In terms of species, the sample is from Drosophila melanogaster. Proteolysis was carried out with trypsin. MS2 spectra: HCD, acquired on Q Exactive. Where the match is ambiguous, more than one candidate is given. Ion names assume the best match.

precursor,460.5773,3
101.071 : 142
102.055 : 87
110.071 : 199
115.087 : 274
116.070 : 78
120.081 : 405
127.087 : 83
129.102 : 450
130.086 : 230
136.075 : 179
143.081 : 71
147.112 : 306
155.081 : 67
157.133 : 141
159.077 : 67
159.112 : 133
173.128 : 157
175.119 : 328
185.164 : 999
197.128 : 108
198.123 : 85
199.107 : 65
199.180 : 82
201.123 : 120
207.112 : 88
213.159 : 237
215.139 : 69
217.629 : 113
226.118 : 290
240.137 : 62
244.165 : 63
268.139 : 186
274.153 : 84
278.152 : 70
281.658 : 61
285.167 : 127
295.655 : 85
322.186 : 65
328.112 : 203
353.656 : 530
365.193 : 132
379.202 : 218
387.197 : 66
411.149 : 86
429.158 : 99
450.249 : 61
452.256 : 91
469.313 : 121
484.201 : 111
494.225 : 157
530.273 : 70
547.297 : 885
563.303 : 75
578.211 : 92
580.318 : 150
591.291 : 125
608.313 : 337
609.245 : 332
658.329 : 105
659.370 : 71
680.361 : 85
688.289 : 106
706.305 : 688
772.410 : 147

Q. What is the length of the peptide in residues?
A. Its length is 11 residues.

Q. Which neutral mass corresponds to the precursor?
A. 1378.710 Da; that is (m/z − 1.00728) times 3.

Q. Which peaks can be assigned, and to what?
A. 175.119 [y1 +R] | 322.186 [y2 +F] | 450.249 [y3 +Q] | 547.297 [y4 +P] | 274.153 [y4 2+] | 772.410 [y6 +PQ] | 285.167 [b2 +QR] | 240.137 [b4 2+ +PP] | 608.313 [b5 +E] | 530.273 [y4-NH3] | 658.329 [y5-NH3] | 268.139 [b2-NH3] | 365.193 [b3-NH3] | 591.291 [b5-NH3] | 295.655 [b5-H2O 2+] | 101.071 [a1] | 580.318 [a5] | 102.055 [Imm-E] | 120.081 [Imm-F]

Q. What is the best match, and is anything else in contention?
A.
  QRPPEPQPQFR (99%)